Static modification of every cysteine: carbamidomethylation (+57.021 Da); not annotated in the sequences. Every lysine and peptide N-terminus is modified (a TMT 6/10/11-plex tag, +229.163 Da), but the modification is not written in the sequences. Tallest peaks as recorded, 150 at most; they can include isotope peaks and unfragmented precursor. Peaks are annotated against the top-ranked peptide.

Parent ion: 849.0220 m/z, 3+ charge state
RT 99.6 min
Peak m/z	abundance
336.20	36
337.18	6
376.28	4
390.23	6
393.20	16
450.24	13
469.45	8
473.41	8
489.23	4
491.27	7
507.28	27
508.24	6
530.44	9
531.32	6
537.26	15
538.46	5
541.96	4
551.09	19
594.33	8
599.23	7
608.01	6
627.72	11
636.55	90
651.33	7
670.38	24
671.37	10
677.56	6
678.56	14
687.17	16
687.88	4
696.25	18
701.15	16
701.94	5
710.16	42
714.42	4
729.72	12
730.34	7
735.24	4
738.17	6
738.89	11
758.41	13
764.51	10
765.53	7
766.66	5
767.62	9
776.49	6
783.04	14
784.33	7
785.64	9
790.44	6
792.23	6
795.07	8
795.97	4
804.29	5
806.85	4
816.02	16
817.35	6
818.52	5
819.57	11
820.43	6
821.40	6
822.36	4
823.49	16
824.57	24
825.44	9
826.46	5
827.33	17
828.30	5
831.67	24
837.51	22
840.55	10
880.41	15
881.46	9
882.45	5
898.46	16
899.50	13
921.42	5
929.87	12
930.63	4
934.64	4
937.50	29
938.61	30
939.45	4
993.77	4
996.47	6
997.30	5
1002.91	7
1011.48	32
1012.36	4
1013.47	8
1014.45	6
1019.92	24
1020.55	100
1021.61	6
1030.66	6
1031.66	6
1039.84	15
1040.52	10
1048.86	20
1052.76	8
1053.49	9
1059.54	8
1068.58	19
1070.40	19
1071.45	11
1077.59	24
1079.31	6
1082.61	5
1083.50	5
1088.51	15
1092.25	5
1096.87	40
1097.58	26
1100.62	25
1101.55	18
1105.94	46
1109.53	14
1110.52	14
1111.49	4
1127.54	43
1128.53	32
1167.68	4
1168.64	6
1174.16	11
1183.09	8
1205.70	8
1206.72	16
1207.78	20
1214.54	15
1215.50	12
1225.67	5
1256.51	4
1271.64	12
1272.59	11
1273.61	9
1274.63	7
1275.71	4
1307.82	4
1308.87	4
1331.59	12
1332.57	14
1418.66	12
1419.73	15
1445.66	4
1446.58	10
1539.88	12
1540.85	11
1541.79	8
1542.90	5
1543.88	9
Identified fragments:
ion	m/z
y3 +PGY	336.20
y4 +G	393.20
y5 +G	450.24
y6 +G	507.28
y7 +Y	670.38
y8 +N	784.33
y10 +GG	898.46
y11 +D	1013.47
y12 +G	1070.40
y13 +G	1127.54
y15 +GF	1331.59
y16 +N	1445.66
b3 +GSY	537.26
b4 +G	594.33
b5 +G	651.33
b7 +GD	823.49
b9 +GG	937.50
b10 +Y	1100.62
b11 +N	1214.54
b12 +G	1271.64
b12++	636.55
b13 +F	1418.66
b13++	710.16
b16++ +GGD	824.57
b19++ +GGN	938.61
b20++ +Y	1019.92
b23++ +GGG	1105.94
y6-H2O	489.23
y12-NH3	1053.49
y13-NH3	1110.52
b10-H2O	1082.61
b8 or y10-H2O	880.41
y6 iso1	508.24
y7 iso1	671.37
y11 iso1	1014.45
y12 iso1	1071.45
b10 iso1	1101.55
y13-NH3 iso1	1111.49
y13 iso1	1128.53
b11 iso1	1215.50
b12 iso1	1272.59
Suggested sequence: GSYGGGDGGYNGFGGDGGNYGGGPGY (0.99)
Modified residues: only the fixed ones
Calculated monoisotopic mass: 2544.0417 Da
Matched intensity: 41%
Backbone bonds with an ion: 18 of 25
Taxon: Homo sapiens

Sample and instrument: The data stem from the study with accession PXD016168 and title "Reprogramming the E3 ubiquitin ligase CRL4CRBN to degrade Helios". Sample source (organism): Homo sapiens. The sample: run type: fraction series; strain: Jurkat; material: cells; health: T-cell acute lymphoblastic leukemia cell line; time: 4 hours; tmt channels: vehicle (DMSO) x3, ALV1 1 µM, ALV2 1 µM; fraction: 12. The protease used was trypsin. The fragmentation method was CID, and the measurements were made on Orbitrap Fusion Lumos. Expect fragment mass errors of up to 0.5 m/z.